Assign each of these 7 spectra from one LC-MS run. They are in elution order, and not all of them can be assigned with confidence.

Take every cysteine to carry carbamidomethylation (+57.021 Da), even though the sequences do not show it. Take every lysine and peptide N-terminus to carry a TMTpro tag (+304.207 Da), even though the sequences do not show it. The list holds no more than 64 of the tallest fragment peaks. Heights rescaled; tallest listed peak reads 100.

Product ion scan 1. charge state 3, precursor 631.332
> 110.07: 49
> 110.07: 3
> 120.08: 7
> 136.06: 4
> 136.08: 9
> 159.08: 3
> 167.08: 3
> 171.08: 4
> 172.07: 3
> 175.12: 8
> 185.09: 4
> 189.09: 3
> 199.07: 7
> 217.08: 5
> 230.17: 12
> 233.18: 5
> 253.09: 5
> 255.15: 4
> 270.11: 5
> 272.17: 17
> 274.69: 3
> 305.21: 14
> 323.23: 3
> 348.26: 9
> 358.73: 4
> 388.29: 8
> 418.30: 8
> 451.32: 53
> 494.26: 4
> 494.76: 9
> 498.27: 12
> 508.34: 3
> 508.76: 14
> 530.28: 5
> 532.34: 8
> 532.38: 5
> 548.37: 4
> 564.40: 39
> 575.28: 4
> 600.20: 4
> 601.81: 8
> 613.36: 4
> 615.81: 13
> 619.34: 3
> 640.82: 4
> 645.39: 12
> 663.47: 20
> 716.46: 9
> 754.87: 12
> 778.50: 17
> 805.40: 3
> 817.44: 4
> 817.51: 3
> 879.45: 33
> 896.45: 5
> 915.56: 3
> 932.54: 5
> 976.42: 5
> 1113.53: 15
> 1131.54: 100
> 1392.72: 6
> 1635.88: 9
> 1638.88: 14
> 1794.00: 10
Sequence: LNYS[+79.9663]DHDVIK
Posterior probability: 99%
Alternatives: nothing close
Identified fragments: [(1131.54, "b7-H3PO4"), (451.32, "y1"), (110.07, "imm(H)"), (564.40, "y2"), (879.45, "b5-H3PO4"), (663.47, "y3"), (778.50, "y4"), (508.76, "b6-H3PO4^2+"), (305.21, "whole tag"), (615.81, "b8-H3PO4^2+"), (136.08, "imm(Y)"), (418.30, "b1"), (532.34, "b2"), (253.09, "int(DH)"), (915.56, "y5")]

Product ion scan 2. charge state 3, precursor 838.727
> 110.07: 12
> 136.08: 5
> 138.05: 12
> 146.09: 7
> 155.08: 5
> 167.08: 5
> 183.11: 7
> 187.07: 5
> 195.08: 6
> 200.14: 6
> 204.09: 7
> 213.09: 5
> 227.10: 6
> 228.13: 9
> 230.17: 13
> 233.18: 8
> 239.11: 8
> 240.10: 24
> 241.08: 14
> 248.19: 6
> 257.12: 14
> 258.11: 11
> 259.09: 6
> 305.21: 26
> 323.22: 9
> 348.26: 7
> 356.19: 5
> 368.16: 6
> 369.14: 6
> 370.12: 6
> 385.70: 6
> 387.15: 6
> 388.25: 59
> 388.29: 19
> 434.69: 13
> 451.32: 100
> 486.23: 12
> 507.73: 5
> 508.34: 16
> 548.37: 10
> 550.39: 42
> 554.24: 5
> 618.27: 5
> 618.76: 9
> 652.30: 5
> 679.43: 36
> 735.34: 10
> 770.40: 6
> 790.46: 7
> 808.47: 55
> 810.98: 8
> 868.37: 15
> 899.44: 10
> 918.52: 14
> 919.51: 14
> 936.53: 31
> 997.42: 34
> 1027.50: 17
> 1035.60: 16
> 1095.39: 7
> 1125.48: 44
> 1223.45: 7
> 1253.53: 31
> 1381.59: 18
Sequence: T[+79.9663]PS[+79.9663]TDEQQQVQEEVK
Posterior probability: 85%
Alternatives: T[+79.9663]PST[+79.9663]DEQQQVQEEVK (15%)
Too few site-determining ions to place the modification firmly.
Identified fragments for the leading candidate: [(451.32, "y1"), (808.47, "y4"), (1125.48, "b7-H3PO4"), (550.39, "y2"), (679.43, "y3"), (997.42, "b6-H3PO4"), (936.53, "y5"), (1253.53, "b8-H3PO4"), (305.21, "whole tag"), (240.10, "int(EQ-H2O)"), (1381.59, "b9-H3PO4"), (1035.60, "y6"), (868.37, "b5-H3PO4"), (919.51, "y5-NH3"), (918.52, "y5-H2O"), (257.12, "int(QQ)"), (241.08, "int(EE-H2O)"), (486.23, "b1"), (258.11, "int(EQ)"), (228.13, "int(QV)"), (1095.39, "b6"), (1223.45, "b7"), (790.46, "y4-H2O"), (387.15, "int(QEE)"), (259.09, "int(EE)"), (369.14, "int(QEE-H2O)"), (200.14, "int(QV-CO)"), (652.30, "b3-H3PO4"), (356.19, "int(QQV)")]

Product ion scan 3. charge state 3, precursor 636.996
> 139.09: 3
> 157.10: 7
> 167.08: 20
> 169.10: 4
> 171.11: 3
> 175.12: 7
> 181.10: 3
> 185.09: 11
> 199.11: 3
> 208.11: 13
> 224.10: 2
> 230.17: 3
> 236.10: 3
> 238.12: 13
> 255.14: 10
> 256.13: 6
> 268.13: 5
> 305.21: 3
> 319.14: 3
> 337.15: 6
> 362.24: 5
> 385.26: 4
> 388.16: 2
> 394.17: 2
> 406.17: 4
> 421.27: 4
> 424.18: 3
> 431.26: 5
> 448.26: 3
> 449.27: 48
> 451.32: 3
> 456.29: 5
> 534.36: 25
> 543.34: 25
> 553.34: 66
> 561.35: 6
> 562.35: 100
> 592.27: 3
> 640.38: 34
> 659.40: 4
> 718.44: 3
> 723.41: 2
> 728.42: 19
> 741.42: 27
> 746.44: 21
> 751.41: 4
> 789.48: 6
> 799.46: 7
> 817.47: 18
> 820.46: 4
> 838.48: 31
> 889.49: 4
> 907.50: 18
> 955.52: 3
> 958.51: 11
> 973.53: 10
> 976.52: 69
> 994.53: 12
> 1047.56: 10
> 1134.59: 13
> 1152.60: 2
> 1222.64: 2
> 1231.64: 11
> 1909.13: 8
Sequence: GSIPSASS[+79.9663]PTSPALPR
Posterior probability: 95%
Alternatives: nothing close
Identified fragments: [(562.35, "b3"), (553.34, "y5"), (449.27, "b2"), (640.38, "y6"), (838.48, "y8"), (741.42, "y7"), (534.36, "a3"), (746.44, "b5"), (167.08, "int(PS-H2O)"), (728.42, "b5-H2O"), (817.47, "b6"), (907.50, "y9-H3PO4"), (238.12, "int(PSA-H2O)"), (994.53, "y10-H3PO4"), (185.09, "int(PS)"), (255.14, "y2-NH3"), (973.53, "b8-H3PO4"), (799.46, "b6-H2O"), (157.10, "int(PS-CO)"), (175.12, "y1"), (256.13, "int(PSA)"), (789.48, "a6"), (431.26, "b2-H2O"), (362.24, "b1"), (456.29, "y4"), (385.26, "y3"), (421.27, "a2"), (659.40, "b4"), (169.10, "int(PA)"), (820.46, "y8-H2O"), (171.11, "int(PT-CO)"), (181.10, "int(PT-H2O)"), (718.44, "a5"), (199.11, "int(PT)"), (305.21, "whole tag"), (1152.60, "y12-H3PO4"), (723.41, "y7-H2O")]

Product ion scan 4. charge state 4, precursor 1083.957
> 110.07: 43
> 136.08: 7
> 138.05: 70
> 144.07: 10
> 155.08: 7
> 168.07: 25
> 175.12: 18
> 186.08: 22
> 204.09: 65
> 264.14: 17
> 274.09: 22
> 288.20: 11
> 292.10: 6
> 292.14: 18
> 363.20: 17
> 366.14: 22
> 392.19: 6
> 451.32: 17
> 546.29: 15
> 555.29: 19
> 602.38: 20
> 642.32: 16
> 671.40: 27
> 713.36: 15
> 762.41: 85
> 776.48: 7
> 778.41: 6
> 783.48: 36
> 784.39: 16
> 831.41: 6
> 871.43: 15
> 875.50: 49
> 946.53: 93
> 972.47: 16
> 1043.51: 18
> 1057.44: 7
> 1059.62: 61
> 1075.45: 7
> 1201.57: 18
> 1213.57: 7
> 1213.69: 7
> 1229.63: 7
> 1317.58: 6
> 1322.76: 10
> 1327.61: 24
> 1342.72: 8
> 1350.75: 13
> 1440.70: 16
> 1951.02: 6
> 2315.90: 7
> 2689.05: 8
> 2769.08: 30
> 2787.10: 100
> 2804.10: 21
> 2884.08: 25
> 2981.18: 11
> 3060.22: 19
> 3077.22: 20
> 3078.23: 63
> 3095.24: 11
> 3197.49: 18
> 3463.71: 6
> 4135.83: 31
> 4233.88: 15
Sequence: SPLCLALPGHPGTS[+79.9663]EGRPEDDEDTEDSEES[+79.9663]DEELR
Posterior probability: 25%
Alternatives: SPLCLALPGHPGTSEGRPEDDEDT[+79.9663]EDSEES[+79.9663]DEELR (20%); SPLCLALPGHPGT[+79.9663]SEGRPEDDEDTEDSEES[+79.9663]DEELR (15%); SPLCLALPGHPGTS[+79.9663]EGRPEDDEDTEDS[+79.9663]EESDEELR (10%)
Too few site-determining ions to place the modification firmly.
Identified fragments for the leading candidate: [(946.53, "b6"), (762.41, "b4"), (1059.62, "b7"), (875.50, "b5"), (110.07, "imm(H)"), (602.38, "b3"), (175.12, "y1"), (292.14, "int(PGH)"), (546.29, "y4"), (1350.75, "b10"), (288.20, "y2"), (1322.76, "a10"), (1075.45, "y9-H3PO4"), (1213.69, "b9")]

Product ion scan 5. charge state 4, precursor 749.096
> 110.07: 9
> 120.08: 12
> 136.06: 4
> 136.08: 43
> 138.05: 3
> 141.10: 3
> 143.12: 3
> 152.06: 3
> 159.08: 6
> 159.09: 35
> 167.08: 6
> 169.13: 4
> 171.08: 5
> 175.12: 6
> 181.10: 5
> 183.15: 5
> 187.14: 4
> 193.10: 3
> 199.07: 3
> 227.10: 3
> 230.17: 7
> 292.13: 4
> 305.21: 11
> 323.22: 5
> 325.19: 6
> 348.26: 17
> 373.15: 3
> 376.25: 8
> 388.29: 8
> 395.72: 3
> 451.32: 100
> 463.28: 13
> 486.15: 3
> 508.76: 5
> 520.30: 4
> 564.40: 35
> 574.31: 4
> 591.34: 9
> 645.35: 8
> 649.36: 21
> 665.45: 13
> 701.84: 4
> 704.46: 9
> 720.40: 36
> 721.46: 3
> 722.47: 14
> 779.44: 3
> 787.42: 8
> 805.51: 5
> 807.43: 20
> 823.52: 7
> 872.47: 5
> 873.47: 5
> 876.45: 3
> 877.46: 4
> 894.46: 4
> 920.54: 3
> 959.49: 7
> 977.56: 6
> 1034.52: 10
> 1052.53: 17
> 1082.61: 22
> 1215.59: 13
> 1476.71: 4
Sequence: ASWASSTGYWGEDS[+79.9663]EGDTGTIK
Posterior probability: 70%
Alternatives: ASWASSTGYWGEDSEGDT[+79.9663]GTIK (30%)
Too few site-determining ions to place the modification firmly.
Identified fragments for the leading candidate: [(451.32, "y1"), (136.08, "imm(Y)"), (720.40, "b4"), (159.09, "imm(W)"), (564.40, "y2"), (649.36, "b3"), (807.43, "b5"), (348.26, "a1"), (1052.53, "b8"), (722.47, "y4"), (463.28, "b2"), (665.45, "y3"), (1215.59, "b9"), (305.21, "whole tag"), (1034.52, "b8-H2O"), (704.46, "y4-H2O"), (376.25, "b1"), (823.52, "y5"), (159.08, "int(AS)"), (977.56, "y7-H2O"), (805.51, "y5-H2O"), (877.46, "b6-H2O iso1"), (894.46, "b6"), (876.45, "b6-H2O"), (779.44, "a5"), (373.15, "int(WGE)"), (920.54, "y6-H2O")]

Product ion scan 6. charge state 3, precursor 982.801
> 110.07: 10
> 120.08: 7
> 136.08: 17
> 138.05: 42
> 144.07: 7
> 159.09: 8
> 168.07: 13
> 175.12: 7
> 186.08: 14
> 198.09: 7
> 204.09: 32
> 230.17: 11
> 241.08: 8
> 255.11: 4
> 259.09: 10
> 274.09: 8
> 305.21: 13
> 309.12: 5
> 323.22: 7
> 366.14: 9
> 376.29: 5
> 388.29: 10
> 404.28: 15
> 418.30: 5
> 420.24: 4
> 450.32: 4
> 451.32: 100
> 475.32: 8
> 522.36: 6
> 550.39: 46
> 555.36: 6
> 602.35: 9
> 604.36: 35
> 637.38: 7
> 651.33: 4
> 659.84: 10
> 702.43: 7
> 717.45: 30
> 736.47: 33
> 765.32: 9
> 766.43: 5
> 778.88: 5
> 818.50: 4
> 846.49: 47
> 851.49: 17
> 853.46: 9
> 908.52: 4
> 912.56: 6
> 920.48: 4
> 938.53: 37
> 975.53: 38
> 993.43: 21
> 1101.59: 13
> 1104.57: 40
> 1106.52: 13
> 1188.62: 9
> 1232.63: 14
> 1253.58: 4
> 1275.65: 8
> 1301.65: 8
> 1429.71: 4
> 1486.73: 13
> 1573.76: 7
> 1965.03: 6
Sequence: VAELEEEQS[+79.9663]QGSSSYSDWVK
Posterior probability: 95%
Alternatives: nothing close
Identified fragments: [(451.32, "y1"), (846.49, "b5"), (550.39, "y2"), (1104.57, "b7"), (975.53, "b6"), (938.53, "y5"), (604.36, "b3"), (736.47, "y3"), (717.45, "b4"), (851.49, "y4"), (136.08, "imm(Y)"), (404.28, "b1"), (1232.63, "b8"), (305.21, "whole tag"), (1101.59, "y6"), (1486.73, "b11-H3PO4"), (259.09, "int(EE)"), (1188.62, "y7"), (159.09, "imm(W)"), (475.32, "b2"), (1301.65, "b9-H3PO4"), (241.08, "int(EE-H2O)"), (1275.65, "y8"), (1573.76, "b12-H3PO4"), (376.29, "a1"), (818.50, "a5"), (1429.71, "b10-H3PO4")]

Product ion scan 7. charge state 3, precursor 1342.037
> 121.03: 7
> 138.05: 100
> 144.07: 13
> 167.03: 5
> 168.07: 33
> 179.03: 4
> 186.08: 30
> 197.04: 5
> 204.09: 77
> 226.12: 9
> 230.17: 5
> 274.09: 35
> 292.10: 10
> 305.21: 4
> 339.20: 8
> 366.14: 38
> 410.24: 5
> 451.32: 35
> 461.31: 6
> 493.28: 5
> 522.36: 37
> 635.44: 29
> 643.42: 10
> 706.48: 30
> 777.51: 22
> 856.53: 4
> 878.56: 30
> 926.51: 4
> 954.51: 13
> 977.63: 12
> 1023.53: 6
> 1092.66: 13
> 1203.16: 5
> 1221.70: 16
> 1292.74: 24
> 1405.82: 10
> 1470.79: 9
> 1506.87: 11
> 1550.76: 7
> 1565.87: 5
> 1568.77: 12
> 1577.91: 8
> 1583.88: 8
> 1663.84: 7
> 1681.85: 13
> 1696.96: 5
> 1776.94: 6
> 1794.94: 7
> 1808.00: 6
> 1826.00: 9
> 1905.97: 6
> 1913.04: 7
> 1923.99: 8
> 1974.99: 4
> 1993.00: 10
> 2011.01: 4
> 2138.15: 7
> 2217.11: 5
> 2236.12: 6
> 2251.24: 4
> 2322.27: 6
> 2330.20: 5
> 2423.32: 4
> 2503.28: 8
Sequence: RLS[+79.9663]NVS[+79.9663]SSGSINLLESPQLATLAEDVTAALAK
Posterior probability: 35%
Alternatives: RLS[+79.9663]NVSSSGS[+79.9663]INLLESPQLATLAEDVTAALAK (25%); RLS[+79.9663]NVSSS[+79.9663]GSINLLESPQLATLAEDVTAALAK (20%); RLS[+79.9663]NVSS[+79.9663]SGSINLLESPQLATLAEDVTAALAK (15%)
Too few site-determining ions to place the modification firmly.
Identified fragments for the leading candidate: [(522.36, "y2"), (451.32, "y1"), (878.56, "y6"), (706.48, "y4"), (635.44, "y3"), (1292.74, "y10"), (777.51, "y5"), (1221.70, "y9"), (954.51, "b5"), (1681.85, "b13-H3PO4"), (1092.66, "y8"), (977.63, "y7"), (1568.77, "b12-H3PO4"), (1506.87, "y12"), (1405.82, "y11"), (643.42, "b3-H3PO4"), (226.12, "int(PQ)"), (1577.91, "y13"), (1923.99, "b15-H3PO4"), (339.20, "int(PQL)"), (1794.94, "b14-H3PO4"), (1023.53, "b6-H3PO4"), (2236.12, "b18-H3PO4"), (461.31, "b1"), (410.24, "int(PQLA)"), (305.21, "whole tag"), (2011.01, "b16-H3PO4"), (856.53, "b5-H3PO4"), (926.51, "a5")]

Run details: The sample is from Rattus norvegicus. Recorded for this sample: material: hippocampus; time: aged (70 weeks old at start); extract: phosphopeptide enrichment; tmt mix: ethanol gavage and water gavage rats; fraction: 11. The digest was prepared with trypsin. For these measurements the instrument was Q Exactive HF.